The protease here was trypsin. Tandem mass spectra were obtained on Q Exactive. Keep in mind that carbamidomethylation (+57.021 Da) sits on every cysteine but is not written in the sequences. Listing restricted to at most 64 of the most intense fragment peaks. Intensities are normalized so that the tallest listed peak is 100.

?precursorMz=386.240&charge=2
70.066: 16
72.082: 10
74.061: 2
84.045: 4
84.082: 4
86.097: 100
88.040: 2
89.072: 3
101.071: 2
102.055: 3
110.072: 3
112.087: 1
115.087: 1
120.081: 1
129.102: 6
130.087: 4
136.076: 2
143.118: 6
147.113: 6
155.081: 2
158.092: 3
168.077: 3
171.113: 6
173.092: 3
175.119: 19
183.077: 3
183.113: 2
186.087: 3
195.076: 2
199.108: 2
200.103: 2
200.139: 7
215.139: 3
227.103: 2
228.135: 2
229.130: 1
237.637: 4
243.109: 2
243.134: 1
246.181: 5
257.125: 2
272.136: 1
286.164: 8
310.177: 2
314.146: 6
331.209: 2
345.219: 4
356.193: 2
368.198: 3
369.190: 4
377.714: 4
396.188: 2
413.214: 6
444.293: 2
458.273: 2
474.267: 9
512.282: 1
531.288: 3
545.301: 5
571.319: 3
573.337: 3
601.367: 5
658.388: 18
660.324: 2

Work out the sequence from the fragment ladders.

The precursor sits at m/z 386.240 with charge 2+, so the neutral mass is 770.465 Da.

y ions read from the C-terminal end; the starting point is water plus a proton (19.018):
y1 147.113: +128.095 = K
y2 246.181: +99.068 = V
y ion 601.367: +355.186 = unidentified residues
y ion 658.388: +57.021 = G
Step from the last y ion to MH+: 113.08 = L/I

b-ion series, N-terminus onward, starting at 1.007 (a proton):
b2 171.113: +170.106 = possibly A + V, or G + L/I (order not shown)
b3 228.135: +57.022 = G
b4 356.193: +128.058 = Q

Joining the ladders at b 356.193 and y 246.181: 170.11 = possibly A + V, or G + L/I (order not shown)

Partial sequence: LGGQ{170.11}VK. L = Leu or Ile.

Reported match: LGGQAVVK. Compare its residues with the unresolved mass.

170.11: AV, 170.106 by calculation
Calculated mass 770.465 Da; observed 770.465 Da.

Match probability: 99%
Peak annotations:
- 147.113: y1
- 246.181: y2
- 601.367: y6
- 658.388: y7
- 171.113: b2
- 228.135: b3
- 356.193: b4
- 129.102: y1-H2O
- 130.087: y1-NH3
- 143.118: a2
- 200.139: a3
- 158.092: internal-GQ-CO
- 186.087: internal-GQ
- 200.103: internal-QA
- 243.109: internal-GGQ
- 257.125: internal-GQA
- 314.146: internal-GGQA
- 72.082: imm. V
- 84.045: imm. Q-NH3
- 84.082: imm. K-NH3
- 86.097: imm. L/I
- 101.071: imm. Q